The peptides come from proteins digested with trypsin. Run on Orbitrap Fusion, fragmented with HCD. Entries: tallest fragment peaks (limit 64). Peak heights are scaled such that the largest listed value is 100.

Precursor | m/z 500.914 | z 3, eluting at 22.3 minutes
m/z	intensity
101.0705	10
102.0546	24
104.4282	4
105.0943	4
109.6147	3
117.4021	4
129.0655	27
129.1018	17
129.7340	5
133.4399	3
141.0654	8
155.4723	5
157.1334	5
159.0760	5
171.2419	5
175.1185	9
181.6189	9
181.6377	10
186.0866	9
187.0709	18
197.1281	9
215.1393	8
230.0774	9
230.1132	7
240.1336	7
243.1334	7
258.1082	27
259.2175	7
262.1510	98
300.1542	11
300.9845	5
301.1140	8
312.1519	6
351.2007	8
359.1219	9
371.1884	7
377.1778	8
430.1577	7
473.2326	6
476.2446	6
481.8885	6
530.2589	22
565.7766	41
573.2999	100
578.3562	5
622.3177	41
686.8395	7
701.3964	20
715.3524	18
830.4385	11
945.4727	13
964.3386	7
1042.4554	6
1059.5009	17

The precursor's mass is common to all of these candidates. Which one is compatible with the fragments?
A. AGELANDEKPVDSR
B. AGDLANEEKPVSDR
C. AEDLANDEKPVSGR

Best fit: A
Matched b and y ions by option: 19 for A, 10 for B and 2 for C.

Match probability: 99%
Peak labels:
y1 175.1185
y2 262.1510
y3 377.1778
y4 476.2446
y5 573.2999
y6 701.3964
y6++ 351.2007
y7 830.4385
y8 945.4727
y8++ 473.2326
y9 1059.5009
y9++ 530.2589
y10++ 565.7766
y11++ 622.3177
y12++ 686.8395
y13++ 715.3524
b2 129.0655
b3 258.1082
b4 371.1884
a2 101.0705
a3 230.1132
internal-GE-CO 159.0760
internal-AN 186.0866
internal-GE 187.0709
internal-PV 197.1281
internal-EL-CO 215.1393
internal-ND 230.0774
internal-EL 243.1334
internal-GEL 300.1542
internal-AND 301.1140
internal-NDE 359.1219
internal-ANDE 430.1577
immonium E 102.0546